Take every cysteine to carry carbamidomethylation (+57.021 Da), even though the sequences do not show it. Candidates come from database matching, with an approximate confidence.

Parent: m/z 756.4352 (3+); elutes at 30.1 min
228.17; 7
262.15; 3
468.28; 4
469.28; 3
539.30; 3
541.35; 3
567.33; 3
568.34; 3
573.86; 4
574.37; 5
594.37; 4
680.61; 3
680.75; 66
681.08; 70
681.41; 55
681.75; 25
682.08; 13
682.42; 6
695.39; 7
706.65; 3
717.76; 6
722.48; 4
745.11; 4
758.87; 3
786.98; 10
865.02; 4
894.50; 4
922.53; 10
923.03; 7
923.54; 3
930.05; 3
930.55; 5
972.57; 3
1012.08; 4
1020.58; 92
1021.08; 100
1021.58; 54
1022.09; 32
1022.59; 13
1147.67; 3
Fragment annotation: 228.17 -> b2, 539.30 -> b5, 573.86 -> y10++, 594.37 -> y5, 681.08 -> y12++, 695.39 -> b7, 722.48 -> y6, 786.98 -> y14++, 865.02 -> y16++, 922.53 -> y17++, 930.05 -> b18++, 1021.08 -> y19++
Top candidate: VQPVDGVVLVDPDLVKGKKVY [0.99]
Monoisotopic mass: 2266.2937 Da; Error: -4.4 ppm; Matched intensity: 35%; Bond coverage: 9 of 20; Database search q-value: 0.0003; From protein: S-arrestin (SAG, P10523); Protein positions: 42-62; Protein's organism: Homo sapiens; Residues whose order the peaks leave open: V1-Q2, P3-V4, G6-V7, V8-L9, V10-D11, P12-V15, G17-K18, K19-Y21

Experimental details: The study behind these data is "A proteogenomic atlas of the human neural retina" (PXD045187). Organism(s): Homo sapiens. Experimental condition: material: neural retina; clinical group: healthy (no visual impairment). Peptides were produced with chymotrypsin as the protease. Recorded on timsTOF Pro 2. Fragment m/z values are accurate only to about 0.5.